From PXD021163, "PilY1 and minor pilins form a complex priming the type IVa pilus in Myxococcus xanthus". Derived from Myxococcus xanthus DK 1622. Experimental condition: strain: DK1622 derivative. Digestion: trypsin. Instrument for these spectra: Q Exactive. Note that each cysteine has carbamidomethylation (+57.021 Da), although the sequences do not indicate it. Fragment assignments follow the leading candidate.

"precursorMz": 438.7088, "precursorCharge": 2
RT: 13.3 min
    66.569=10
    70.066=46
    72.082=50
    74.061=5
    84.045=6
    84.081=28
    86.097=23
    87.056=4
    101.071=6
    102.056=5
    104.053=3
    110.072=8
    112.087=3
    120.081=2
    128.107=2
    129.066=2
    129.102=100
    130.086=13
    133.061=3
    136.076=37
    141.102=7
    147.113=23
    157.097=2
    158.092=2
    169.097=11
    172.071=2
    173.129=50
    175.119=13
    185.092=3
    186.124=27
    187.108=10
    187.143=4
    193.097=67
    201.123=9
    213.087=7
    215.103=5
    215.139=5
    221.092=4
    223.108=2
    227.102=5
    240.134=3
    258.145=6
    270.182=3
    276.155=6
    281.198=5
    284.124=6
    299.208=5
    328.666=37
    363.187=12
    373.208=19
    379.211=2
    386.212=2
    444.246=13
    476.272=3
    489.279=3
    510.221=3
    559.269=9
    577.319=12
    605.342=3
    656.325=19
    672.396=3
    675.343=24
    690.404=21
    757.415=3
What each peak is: 147.113 y1 | 276.155 y2 | 373.208 y3 | 444.246 y4 | 559.269 y5 | 656.325 y6 | 328.666 y6++ | 221.092 b2 | 129.102 y1-H2O | 130.086 y1-NH3 | 258.145 y2-H2O | 193.097 a2 | 284.124 internal-PDA | 510.221 internal-PDAPE | 70.066 Imm-P | 84.045 Imm-E-H2O | 84.081 Imm-K-NH3 | 102.056 Imm-E | 136.076 Imm-Y
Suggested sequence: GYPDAPEK
Reliability: high, 99%
Formula: C39H57N9O14
Calculated monoisotopic mass: 875.4025 Da
Cleavages seen: 6 of 7
Source protein: Phosphoribosylamine--glycine ligase (purD, Q1D896)
Order taken from the database: G1-Y2
Probable second peptide in the scan: GKLTLSEK/2 at m/z 438.26, with 186.124 b2 | 299.208 b3 | 363.187 y3 | 476.272 y4 | 577.319 y5 | 690.404 y6